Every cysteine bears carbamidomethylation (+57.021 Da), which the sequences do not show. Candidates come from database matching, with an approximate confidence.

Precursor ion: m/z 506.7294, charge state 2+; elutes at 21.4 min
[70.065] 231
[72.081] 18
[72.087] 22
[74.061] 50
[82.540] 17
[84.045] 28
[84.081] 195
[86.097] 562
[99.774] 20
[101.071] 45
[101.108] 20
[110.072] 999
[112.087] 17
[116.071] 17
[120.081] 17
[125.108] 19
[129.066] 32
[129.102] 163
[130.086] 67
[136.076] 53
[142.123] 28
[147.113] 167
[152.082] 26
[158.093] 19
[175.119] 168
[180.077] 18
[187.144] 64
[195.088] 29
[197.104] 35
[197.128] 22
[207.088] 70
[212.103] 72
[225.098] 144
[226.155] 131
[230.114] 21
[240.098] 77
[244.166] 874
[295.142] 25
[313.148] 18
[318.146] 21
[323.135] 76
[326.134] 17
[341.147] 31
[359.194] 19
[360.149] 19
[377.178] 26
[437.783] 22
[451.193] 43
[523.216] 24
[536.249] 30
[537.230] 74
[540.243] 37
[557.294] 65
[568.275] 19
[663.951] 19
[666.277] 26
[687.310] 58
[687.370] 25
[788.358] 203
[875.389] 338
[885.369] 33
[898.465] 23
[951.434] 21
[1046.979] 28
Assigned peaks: 175.119 (y_1), 377.178 (y_3), 540.243 (y_4), 687.310 (y_5), 788.358 (y_6), 875.389 (y_7), 225.098 (b_2), 158.093 (y_1-NH3), 360.149 (y_3-NH3), 523.216 (y_4-NH3), 207.088 (b_2-H2O), 197.104 (a_2), 74.061 (T immonium), 110.072 (H immonium), 112.087 (R-NH3 immonium), 120.081 (F immonium), 136.076 (Y immonium)
Peptide: HSTFYSDR (prob. 0.99)
PTMs: none
Monoisotopic mass: 1011.4410 Da
Bond coverage: 6 of 7
Residues whose order the peaks leave open: S6-D7

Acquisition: Sampled organism(s): Schistosoma mansoni. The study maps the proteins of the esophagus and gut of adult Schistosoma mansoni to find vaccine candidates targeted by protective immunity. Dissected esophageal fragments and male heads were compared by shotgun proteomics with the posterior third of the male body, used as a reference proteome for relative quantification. Experimental condition: material: esophageal fragment; time: adult, 45 days after mouse infection. Cleavage enzyme: trypsin.